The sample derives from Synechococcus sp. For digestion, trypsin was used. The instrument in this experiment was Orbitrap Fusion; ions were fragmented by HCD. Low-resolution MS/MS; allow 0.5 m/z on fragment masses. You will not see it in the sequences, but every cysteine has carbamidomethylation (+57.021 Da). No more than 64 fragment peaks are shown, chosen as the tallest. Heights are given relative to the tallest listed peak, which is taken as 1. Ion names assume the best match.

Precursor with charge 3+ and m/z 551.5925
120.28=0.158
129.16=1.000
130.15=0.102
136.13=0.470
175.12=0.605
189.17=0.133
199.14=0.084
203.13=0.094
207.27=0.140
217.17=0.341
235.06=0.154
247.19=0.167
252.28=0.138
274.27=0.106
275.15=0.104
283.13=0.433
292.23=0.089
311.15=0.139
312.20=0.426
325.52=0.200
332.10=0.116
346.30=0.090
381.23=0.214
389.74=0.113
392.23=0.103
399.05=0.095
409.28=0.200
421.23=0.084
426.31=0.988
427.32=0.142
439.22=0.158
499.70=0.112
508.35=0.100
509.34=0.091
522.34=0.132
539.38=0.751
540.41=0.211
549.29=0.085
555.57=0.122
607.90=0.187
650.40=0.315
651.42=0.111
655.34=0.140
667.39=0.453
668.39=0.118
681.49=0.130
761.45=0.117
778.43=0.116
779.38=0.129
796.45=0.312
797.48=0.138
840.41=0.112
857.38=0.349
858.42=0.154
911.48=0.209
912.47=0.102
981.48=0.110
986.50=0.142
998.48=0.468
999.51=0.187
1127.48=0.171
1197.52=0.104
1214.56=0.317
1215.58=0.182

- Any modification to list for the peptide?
  None.

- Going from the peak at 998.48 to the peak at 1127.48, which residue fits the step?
  The step is 129.00; glutamate (E) has residue mass 129.04 and matches it.

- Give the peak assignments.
  175.12 = y1 +R | 312.20 = y2 +H | 426.31 = y3 +N | 539.38 = y4 +I | 667.39 = y5 +Q | 796.45 = y6 +E | 399.05 = y6^2+ | 911.48 = y7 +D | 998.48 = y8 +S | 499.70 = y8^2+ | 1127.48 = y9 +E | 1214.56 = y10 +S | 607.90 = y10^2+ | 681.49 = y11^2+ +F | 292.23 = b2 +KY | 439.22 = b3 +F | 655.34 = b5 +SE | 857.38 = b7 +SD | 986.50 = b8 +E | 522.34 = y4-17 | 650.40 = y5-17 | 778.43 = y6-18 | 779.38 = y6-17 | 389.74 = y6-18^2+ | 981.48 = y8-17 | 1197.52 = y10-17 | 274.27 = b2-18 | 421.23 = b3-18 | 508.35 = b4-18 | 840.41 = b7-17 | 136.13 = Y immonium | 427.32 = y3 M+1 | 540.41 = y4 M+1 | 651.42 = y5-17 M+1 | 668.39 = y5 M+1 | 797.48 = y6 M+1 | 858.42 = b7 M+1 | 912.47 = y7 M+1 | 999.51 = y8 M+1 | 1215.58 = y10 M+1

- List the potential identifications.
  KYFSESDEQINHR
ID confidence: almost certain
Other possibilities: none found

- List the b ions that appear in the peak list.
  b2, b3, b5, b7 and b8.

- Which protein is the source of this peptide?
  Triosephosphate isomerase (tpiA, A0A2P7EG29, Synechococcus lacustris), residues 105 to 117.